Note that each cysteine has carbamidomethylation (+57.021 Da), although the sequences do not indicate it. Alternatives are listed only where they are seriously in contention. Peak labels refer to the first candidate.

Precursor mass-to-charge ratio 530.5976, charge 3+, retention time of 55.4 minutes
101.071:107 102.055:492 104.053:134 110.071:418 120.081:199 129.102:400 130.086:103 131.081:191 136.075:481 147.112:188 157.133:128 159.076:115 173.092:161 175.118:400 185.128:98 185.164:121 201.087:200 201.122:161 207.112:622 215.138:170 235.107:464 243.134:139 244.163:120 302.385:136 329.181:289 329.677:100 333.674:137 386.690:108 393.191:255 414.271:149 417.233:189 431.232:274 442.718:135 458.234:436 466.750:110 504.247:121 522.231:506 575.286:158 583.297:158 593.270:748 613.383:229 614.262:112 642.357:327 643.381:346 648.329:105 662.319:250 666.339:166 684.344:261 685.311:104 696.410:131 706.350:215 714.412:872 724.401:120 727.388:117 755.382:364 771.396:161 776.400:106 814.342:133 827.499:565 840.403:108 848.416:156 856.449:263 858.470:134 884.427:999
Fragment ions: 175.118 (y1), 393.191 (y3), 522.231 (y4), 593.270 (y5), 706.350 (y6), 504.247 (y9 2+), 583.297 (b5), 684.344 (b6), 755.382 (b7), 884.427 (b8), 442.718 (b8 2+), 458.234 (y4-CH4SO), 642.357 (y6-CH4SO), 771.396 (y7-CH4SO), 666.339 (b6-H2O), 333.674 (b6-H2O 2+), 727.388 (a7), 102.055 (imm E), 104.053 (imm M)
Peptide call: TPRPMTAELAEAM[+15.9949]R, firm
Calculated monoisotopic mass: 1588.7701 Da; Intensity explained: 38%; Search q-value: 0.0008; Residues the ladder does not order: T1-M5, A12-M13

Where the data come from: Organisms in this study: Mus musculus and Rattus norvegicus. The sample: material: brain membrane fraction; treatment: none (input membranes); method: Q Exactive HF-X, HCD top25. Enzyme: trypsin. Fragmentation method: HCD.